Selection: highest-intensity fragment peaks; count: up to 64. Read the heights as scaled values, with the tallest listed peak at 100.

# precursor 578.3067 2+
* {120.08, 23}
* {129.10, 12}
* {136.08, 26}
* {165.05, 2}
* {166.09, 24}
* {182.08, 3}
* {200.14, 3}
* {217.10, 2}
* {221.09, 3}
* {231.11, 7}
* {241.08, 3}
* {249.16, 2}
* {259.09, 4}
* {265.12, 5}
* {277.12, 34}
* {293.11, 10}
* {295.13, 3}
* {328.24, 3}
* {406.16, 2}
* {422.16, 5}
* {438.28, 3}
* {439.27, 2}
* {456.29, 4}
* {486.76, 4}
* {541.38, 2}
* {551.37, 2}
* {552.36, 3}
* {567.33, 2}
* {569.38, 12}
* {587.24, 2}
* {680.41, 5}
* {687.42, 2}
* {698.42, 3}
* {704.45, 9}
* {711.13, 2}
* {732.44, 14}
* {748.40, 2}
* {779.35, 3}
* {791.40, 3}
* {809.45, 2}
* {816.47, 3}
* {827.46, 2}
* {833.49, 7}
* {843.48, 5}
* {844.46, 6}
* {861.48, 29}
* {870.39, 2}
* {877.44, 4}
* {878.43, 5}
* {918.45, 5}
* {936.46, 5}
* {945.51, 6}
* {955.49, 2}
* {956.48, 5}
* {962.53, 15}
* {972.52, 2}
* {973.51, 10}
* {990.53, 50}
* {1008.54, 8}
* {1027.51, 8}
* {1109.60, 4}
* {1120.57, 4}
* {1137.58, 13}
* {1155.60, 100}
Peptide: KAKQIYEEF [0.99]
Precursor error: +1.4 ppm
Explained intensity: 78%
Bonds covered: 8 of 8
Source protein: Regulator of G-protein signaling 5 (RGS5, O15539)
Position in protein: 112-120
Organism: Homo sapiens
Order not fixed by the main ion series: none
Peak identities:
prec: 1155.60
b8: 990.53
y2-H2O: 277.12
b7: 861.48
imm(Y): 136.08
y1: 166.09
imm(F): 120.08
a8: 962.53
b6: 732.44
b5: 569.38
b8-NH3: 973.51
internal-YE: 293.11
a6: 704.45
y8: 1027.51
a7: 833.49
b7-NH3: 844.46
b7-H2O: 843.48
y7: 956.48
internal-YE-CO: 265.12
internal-YEE: 422.16
internal-EE: 259.09
b8-H2O^2: 486.76
b4: 456.29
b4-H2O: 438.28
b2: 200.14
y2: 295.13
internal-EE-H2O: 241.08
b3: 328.24
b5-NH3: 552.36
a5: 541.38
y3-H2O: 406.16
b5-H2O: 551.37
b4-NH3: 439.27
b8-H2O: 972.52
y4: 587.24

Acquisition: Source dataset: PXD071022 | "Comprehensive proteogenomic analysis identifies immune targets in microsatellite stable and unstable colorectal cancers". The sample material stems from Homo sapiens. Sample details: material: primary tumor tissue (colon); clinical group: colorectal adenocarcinoma; extract: HLA class I peptides (W6/32 immunoprecipitation). Proteolytic digestion was not part of the sample preparation. The instrument used was Orbitrap Ascend.